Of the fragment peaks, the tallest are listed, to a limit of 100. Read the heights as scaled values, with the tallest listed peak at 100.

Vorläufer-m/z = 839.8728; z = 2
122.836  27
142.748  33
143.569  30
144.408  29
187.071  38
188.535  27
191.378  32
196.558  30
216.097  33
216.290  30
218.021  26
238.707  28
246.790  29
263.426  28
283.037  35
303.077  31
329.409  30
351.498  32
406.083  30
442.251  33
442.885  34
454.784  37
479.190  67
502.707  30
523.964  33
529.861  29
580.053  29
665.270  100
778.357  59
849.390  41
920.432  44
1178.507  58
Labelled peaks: y5 (665.270) | y4 (479.190) | y6 (778.357) | y10 (1178.507) | y8 (920.432) | y7 (849.390) | b2 (187.071)
Top candidate: ADSQVEEAAIWGC(+57.02)DK [99%]
PTMs: carbamidomethylation on C13 | Formula: C70H107N19O27S | Share of listed intensity explained: 35% | Source protein: Profilin (LOC115578193, A0A671WUP5) | Location: 12-26 | Protein's organism: Sparus aurata | Observed mass: 1677.731 Da | Order taken from the database: A1-D2, S3-V5, G12-K15

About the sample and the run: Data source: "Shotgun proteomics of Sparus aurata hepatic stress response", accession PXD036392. Sample organism: Sparus aurata. Sample conditions: material: liver; trial: net handling; time: 45 days. Peptides were generated by digestion with trypsin. Instrument used: Q Exactive.